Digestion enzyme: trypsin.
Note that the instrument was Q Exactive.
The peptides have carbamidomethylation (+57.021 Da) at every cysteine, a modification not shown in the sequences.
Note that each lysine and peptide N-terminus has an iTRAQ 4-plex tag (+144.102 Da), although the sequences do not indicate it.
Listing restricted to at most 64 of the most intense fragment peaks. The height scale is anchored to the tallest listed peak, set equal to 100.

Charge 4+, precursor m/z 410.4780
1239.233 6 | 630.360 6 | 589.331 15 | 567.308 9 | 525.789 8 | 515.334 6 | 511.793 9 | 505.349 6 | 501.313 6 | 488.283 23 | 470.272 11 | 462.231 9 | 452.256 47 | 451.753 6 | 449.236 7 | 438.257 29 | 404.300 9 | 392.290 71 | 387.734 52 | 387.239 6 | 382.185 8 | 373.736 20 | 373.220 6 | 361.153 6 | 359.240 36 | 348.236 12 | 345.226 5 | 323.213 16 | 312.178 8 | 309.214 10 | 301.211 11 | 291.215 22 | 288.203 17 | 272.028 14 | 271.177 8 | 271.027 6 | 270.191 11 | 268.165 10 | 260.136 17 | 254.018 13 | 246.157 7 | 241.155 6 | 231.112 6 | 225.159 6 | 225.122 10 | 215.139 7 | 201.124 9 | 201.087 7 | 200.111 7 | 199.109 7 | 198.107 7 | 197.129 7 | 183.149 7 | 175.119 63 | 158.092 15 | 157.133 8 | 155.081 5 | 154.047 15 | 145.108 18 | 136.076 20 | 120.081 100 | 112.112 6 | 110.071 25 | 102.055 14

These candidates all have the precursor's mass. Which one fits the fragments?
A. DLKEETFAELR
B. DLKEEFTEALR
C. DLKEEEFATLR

Option B: DLKEEFTEALR.

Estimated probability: 0.99
Peak identities:
175.119,y(1)
288.203,y(2)
359.240,y(3)
488.283,y(4)
589.331,y(5)
260.136,b(1)
373.220,b(2)
323.213,b(3)^2
387.734,b(4)^2
452.256,b(5)^2
525.789,b(6)^2
158.092,y(1)-NH3
270.191,y(2)-H2O
271.177,y(2)-NH3
470.272,y(4)-H2O
567.308,b(7)-H2O^2
345.226,a(2)
201.087,internal EA
515.334,internal LKE
102.055,imm E
120.081,imm F
145.108,tag ion